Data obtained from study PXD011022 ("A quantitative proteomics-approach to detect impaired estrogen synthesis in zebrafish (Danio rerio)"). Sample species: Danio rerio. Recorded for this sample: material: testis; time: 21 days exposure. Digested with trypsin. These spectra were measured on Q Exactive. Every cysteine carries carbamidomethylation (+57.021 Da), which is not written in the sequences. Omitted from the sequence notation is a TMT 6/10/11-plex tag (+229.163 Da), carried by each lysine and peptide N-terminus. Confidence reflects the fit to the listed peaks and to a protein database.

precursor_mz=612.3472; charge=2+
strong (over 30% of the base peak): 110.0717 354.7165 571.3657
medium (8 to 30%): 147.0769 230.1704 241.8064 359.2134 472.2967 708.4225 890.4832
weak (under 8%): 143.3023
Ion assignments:
147.0769  y1
359.2134  b1
472.2967  b2
571.3657  b3
708.4225  b4
354.7165  b4^2
110.0717  imm(H)
230.1704  tag ion
Sequence: EIVHLQAGQ (50%); else EIVHIQAGQ (50%)
The I/L forms fit the peaks equally well.
Observed mass: 1222.680 Da